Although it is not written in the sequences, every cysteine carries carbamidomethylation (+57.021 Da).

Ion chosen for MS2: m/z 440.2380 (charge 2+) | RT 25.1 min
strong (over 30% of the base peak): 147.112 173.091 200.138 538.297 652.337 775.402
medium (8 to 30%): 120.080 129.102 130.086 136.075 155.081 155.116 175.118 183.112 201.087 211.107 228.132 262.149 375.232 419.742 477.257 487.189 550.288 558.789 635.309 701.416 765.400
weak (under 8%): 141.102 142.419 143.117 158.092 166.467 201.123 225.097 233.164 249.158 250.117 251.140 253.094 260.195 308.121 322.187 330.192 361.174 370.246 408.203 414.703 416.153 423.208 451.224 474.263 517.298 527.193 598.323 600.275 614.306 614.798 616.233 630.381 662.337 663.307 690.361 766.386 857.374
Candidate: NLNYLSR (confidence 0.95)
Mods: none | Monoisotopic mass: 878.4610 Da | Precursor error: +0.5 ppm | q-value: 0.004 | Protein: B-related factor 1 (brf-1, A0A131MCT5) | Position in protein: 161-167 | Protein's organism: Caenorhabditis elegans | Residues whose order the peaks leave open: N1-L2
Ions assigned: [(175.118, "y1"), (262.149, "y2"), (375.232, "y3"), (538.297, "y4"), (652.337, "y5"), (228.132, "b2"), (158.092, "y1-NH3"), (635.309, "y5-NH3"), (211.107, "b2-NH3"), (200.138, "a2"), (136.075, "imm. Y")]

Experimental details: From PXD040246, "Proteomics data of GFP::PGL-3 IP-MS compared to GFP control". Sample species: Caenorhabditis elegans. Conditions of this sample: material: embryos; treatment: heat stress (26 °C); extract: GFP-Trap immunoprecipitation. Digestion: trypsin. How were the spectra acquired? On Orbitrap Exploris 480, using HCD.